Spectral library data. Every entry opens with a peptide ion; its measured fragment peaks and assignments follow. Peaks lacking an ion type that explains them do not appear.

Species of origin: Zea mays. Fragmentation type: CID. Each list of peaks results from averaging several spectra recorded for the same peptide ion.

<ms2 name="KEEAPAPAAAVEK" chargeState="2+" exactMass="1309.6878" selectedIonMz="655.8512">
<mz>258.140 276.151 330.123 369.170 370.155 375.217 387.180 410.232 430.221 433.217 440.207 441.193 446.254 458.216 468.735 517.291 539.275 555.269 588.325 598.310 626.305 646.836 647.330 685.377 756.414 794.392 853.465 865.429 908.468 924.501 936.465 1035.533 1053.542 1164.575 1182.584</mz>
<intensity>8.7 8.2 4.1 5.2 3.5 7.0 11.1 3.9 8.5 5.6 6.1 5.4 8.1 34.8 6.0 6.5 4.2 4.7 2.7 2.7 19.3 7.4 23.1 37.8 10.1 8.3 100.0 11.0 3.1 26.8 20.4 17.9 26.6 9.3 16.9</intensity>
<label>"b2" "y2" "internal EEA" "b3-H2O" "b3-NH3" "y3" "b3" "internal PAAAV" "a4" "b9++" "b4-H2O" "b4-NH3" "y4" "b4" "b10++" "y5" "internal PAAAVE" "b5" "y6" "a6" "b6" "prec-H2O++" "prec-NH3++" "y7" "y8" "b8" "y9" "b9" "a10" "y10" "b10" "b11" "y11" "b12" "y12"</label>
</ms2>
Conf.: confident

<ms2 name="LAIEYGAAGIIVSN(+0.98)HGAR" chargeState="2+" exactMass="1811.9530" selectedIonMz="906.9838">
<mz>427.251 440.223 477.231 555.255 590.311 642.289 643.285 693.848 718.364 741.352 758.375 758.867 789.406 790.400 846.421 854.438 897.969 941.503 959.518 967.524 1024.539 1072.601 1095.578 1166.609 1223.626 1386.704 1387.728</mz>
<intensity>52.2 27.4 36.2 28.2 39.3 63.1 22.5 31.0 54.0 50.5 44.0 35.0 31.3 15.4 36.2 97.8 31.5 15.6 17.0 27.7 100.0 14.9 79.9 24.1 46.2 20.7 18.3</intensity>
<label>"b4" "y4" "internal AIEY" "y5" "b5" "y6" "y6 M+1" "y14++" "b7" "y7" "y15++" "y15++ M+1" "b8" "b8 M+1" "b9" "y8" "prec-H2O++" "b10-H2O" "b10" "y9" "y10" "b11" "y11" "y12" "y13" "y14" "y14 M+1"</label>
</ms2>
Conf.: confident

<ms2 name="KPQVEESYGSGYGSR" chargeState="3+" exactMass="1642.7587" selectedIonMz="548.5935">
<mz>302.140 319.166 333.147 453.275 454.220 482.226 539.248 542.583 582.316 583.264 626.278 665.289 670.295 683.300 711.356 770.392 780.376 798.386 828.352 846.362 915.381 933.393 933.457 943.438 961.448 1018.469 1162.519</mz>
<intensity>3.4 13.5 4.3 7.2 3.8 19.4 47.8 5.1 16.0 3.6 42.6 21.2 4.6 100.0 28.4 5.4 33.0 70.0 6.3 14.1 3.0 5.2 2.6 4.6 10.2 9.5 3.1</intensity>
<label>"y3-NH3" "y3" "y7-H2O++" "b4" "internal PQVE" "y4" "y5" "prec-H2O+++" "b5" "internal PQVEE" "y6" "y7-H2O" "internal PQVEES" "y7" "b6" "a7" "b7-H2O" "b7" "y8-H2O" "y8" "y9-H2O" "y9" "a8" "b8-H2O" "b8" "b9" "b11"</label>
</ms2>
Conf.: confident

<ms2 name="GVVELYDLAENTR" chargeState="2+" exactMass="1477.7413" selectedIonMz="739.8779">
<mz>256.162 342.194 385.203 390.207 470.290 498.286 519.244 590.281 661.346 703.362 776.373 818.389 963.448 981.450 1094.533 1223.582</mz>
<intensity>7.8 7.6 17.6 9.3 10.0 12.5 26.2 47.7 8.1 40.2 12.6 69.1 4.6 100.0 44.1 19.9</intensity>
<label>"b3" "internal VEL" "b4" "y3" "a5" "b5" "y4" "y5" "b6" "y6" "b7" "y7" "y8-H2O" "y8" "y9" "y10"</label>
</ms2>
Conf.: confident

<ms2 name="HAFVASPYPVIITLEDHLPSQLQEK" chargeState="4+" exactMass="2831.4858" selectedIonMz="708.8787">
<mz>310.206 356.166 423.287 455.231 485.737 517.294 524.337 526.270 595.289 613.299 654.019 718.862 769.385 825.927 829.431 845.419 873.412 882.469 932.003 942.511 980.528 1069.537</mz>
<intensity>12.2 14.5 9.7 18.0 9.5 9.1 8.2 22.8 88.6 100.0 35.2 11.9 29.8 37.6 59.2 18.7 85.0 47.6 27.0 10.3 88.3 12.6</intensity>
<label>"internal PVI" "b3" "internal PVII" "b4" "b9++" "y4" "internal PVIIT" "b5" "b6-H2O" "b6" "y17+++" "y12++" "y13++" "y14++" "y7" "a8" "b8" "y15++" "y16++" "y8" "y17++" "b10"</label>
</ms2>
Conf.: confident

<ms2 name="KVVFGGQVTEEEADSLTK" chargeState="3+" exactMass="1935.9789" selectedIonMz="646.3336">
<mz>327.234 390.170 448.269 458.762 474.300 563.296 634.328 640.316 716.399 763.372 815.468 874.401 892.414 898.503 916.514 1003.449 1021.454 1045.555 1122.498</mz>
<intensity>19.5 18.6 13.5 17.8 11.4 23.1 52.2 10.4 100.0 64.9 67.7 13.1 86.2 16.7 15.9 11.7 61.6 12.4 47.3</intensity>
<label>"b3" "internal FGGQ" "y4" "b9++" "b4" "y5" "y6" "prec-H2O+++" "b7" "y7" "b8" "y8-H2O" "y8" "b9-H2O" "b9" "y9-H2O" "y9" "b10" "y10"</label>
</ms2>
Conf.: confident